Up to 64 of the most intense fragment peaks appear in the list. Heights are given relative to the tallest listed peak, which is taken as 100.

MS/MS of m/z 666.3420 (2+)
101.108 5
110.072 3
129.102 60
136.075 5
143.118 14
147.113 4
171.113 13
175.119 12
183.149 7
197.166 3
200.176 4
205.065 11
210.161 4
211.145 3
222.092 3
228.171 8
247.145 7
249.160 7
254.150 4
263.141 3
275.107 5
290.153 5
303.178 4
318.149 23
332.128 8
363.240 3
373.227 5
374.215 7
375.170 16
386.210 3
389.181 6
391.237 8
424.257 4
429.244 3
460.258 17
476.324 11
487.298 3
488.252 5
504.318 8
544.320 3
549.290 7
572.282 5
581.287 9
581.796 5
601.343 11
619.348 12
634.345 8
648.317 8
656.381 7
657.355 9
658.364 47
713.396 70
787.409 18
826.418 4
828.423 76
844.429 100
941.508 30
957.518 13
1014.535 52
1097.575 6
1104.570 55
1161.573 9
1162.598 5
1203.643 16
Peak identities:
175.119 → y1 +R
303.178 → y2 +Q
374.215 → y3 +A
487.298 → y4 +L
544.320 → y5 +G
601.343 → y6 +G
658.364 → y7 +G
787.409 → y8 +E
844.429 → y9 +G
957.518 → y10 +L
1014.535 → y11 +G
1161.573 → y12 +M[Oxidation]
581.287 → y12++
171.113 → b2 +AV
318.149 → b3 +M[Oxidation]
375.170 → b4 +G
488.252 → b5 +L
826.418 → y9-H2O
1097.575 → y12-CH4SO
549.290 → y12-CH4SO++
572.282 → y12-H2O++
254.150 → b3-CH4SO
424.257 → b5-CH4SO
143.118 → a2
290.153 → a3
460.258 → a5
634.345 → p-CH4SO++
205.065 → internal M[Oxidation]G
Sequence: AVM[Oxidation]GLGEGGGLAQR
ID confidence: 99%
Runners-up: none found
Formula: C54H94N18O19S | Calculated monoisotopic mass: 1330.6663 Da | Cleavages seen: 12 of 13 | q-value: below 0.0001 | Taxon: Methanococcus maripaludis | Precursor neutral mass: 1330.669 Da

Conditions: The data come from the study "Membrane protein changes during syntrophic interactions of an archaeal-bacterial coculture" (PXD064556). Species in the dataset: Nitratidesulfovibrio vulgaris str. Hildenborough and Methanococcus maripaludis S2. The sample: treatment: monoculture; material: whole cells; medium: CCMA medium, anaerobic, 37 °C; time: stationary phase. Cleavage enzyme: trypsin. Note that the data were acquired on Orbitrap Exploris 480 with HCD fragmentation.